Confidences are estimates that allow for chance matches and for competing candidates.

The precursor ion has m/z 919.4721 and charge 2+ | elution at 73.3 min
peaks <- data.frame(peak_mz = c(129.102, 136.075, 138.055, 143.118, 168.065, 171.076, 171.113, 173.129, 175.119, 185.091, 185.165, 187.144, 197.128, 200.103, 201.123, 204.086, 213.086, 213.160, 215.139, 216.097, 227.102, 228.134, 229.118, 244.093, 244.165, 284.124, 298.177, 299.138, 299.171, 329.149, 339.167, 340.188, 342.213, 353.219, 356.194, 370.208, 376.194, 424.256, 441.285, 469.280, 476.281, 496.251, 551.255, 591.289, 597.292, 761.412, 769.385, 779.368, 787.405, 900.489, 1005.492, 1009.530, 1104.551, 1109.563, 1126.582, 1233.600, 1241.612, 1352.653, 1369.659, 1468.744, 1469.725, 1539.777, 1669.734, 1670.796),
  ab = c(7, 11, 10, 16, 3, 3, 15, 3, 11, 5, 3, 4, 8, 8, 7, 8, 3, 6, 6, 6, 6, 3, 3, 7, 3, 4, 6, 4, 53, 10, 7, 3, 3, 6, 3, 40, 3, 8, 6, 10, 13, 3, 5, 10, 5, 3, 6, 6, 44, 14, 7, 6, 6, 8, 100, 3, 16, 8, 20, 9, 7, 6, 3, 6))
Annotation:
175.119 y1 +R
376.194 y3 +SN
591.289 y5 +TN
787.405 y7 +PV
900.489 y8 +L
1126.582 y10 +PE
1241.612 y11 +D
1369.659 y12 +Q
1468.744 y13 +V
1539.777 y14 +A
171.113 b2 +GL
299.171 b3 +Q
370.208 b4 +A
469.280 b5 +V
1109.563 y10-NH3
1352.653 y12-NH3
143.118 a2
342.213 a4
441.285 a5
173.129 internal VT-CO
185.091 internal DP-CO
197.128 internal PV
200.103 internal QA
201.123 internal VT
213.086 internal DP
216.097 internal TN
227.102 internal PE
228.134 internal VQ
244.093 internal QD
298.177 internal PVT
340.188 internal PEL
Best match: GLQAVQDPELPVTNSNR
Posterior probability: 0.99
Other possibilities: none found
Error: -1.8 ppm
Matched intensity: 71%
Backbone bonds with an ion: 11 of 16
Protein match: Solute carrier family 12 member 5b isoform X1 (slc12a5b, A0A8M3B534)

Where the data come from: The specimen is from Danio rerio. Conditions of this sample: material: whole larvae; time: 6 days post fertilization. The peptides come from proteins digested with trypsin. Tandem mass spectra were obtained on Q Exactive.